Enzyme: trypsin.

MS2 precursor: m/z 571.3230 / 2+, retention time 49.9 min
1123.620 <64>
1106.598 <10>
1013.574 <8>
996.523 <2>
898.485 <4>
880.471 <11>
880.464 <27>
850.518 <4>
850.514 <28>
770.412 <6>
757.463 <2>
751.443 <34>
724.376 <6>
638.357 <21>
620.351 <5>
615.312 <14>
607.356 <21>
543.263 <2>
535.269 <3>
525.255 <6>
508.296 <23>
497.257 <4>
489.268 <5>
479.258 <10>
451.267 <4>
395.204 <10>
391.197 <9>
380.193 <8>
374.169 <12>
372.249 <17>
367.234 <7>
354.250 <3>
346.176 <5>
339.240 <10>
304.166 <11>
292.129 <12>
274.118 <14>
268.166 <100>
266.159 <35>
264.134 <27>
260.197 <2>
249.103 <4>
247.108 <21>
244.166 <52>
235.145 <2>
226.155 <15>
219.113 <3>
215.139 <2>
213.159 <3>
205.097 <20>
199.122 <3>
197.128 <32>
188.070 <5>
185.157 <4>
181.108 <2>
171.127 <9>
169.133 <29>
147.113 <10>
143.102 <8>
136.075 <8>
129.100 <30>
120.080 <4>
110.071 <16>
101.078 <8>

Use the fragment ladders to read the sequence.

Neutral mass 1140.631 Da (precursor m/z 571.3230, 2+).

y series, C-terminal residue first, counted from water plus a proton (19.018):
y1 147.113: +128.095 = K
y2 244.166: +97.053 = P
y(n) 638.357: +394.191 = an unread stretch
y(n) 751.443: +113.086 = L/I
y(n) 850.514: +99.071 = V
y(n) 1013.574: +163.060 = Y
Spacing between the final y ion and MH+: 128.06 = Q

b series, N-terminal residue first, counted from a proton (1.007):
b2 292.129: +291.122 = a gap that may be Q + Y (this step gives no order)
b3 391.197: +99.068 = V
b(n) 898.485: +507.288 = an unread stretch
Interval from the last b ion to the full peptide (MH+ less H2O): 225.14 = a gap that may be K + P (this step gives no order)

What the steps support is QYVL[gap 394.191]PK; they leave the rest open. L stands for leucine or isoleucine, which have the same mass.

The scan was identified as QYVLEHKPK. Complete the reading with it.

Gap 394.191 -> EHK (394.196)
Peptide mass: 1140.629 Da (calculated).

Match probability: 99%
Peak annotations:
147.113	y1
244.166	y2
638.357	y5
751.443	y6
850.514	y7
1013.574	y8
292.129	b2
391.197	b3
898.485	b7
226.155	y2-H2O
354.250	y3-H2O
620.351	y5-H2O
274.118	b2-H2O
374.169	b3-NH3
615.312	b5-H2O
880.464	b7-H2O
489.268	b8-H2O^2
264.134	a2
380.193	internal LEH
395.204	internal EHK
479.258	internal VLEH
110.071	imm H
136.075	imm Y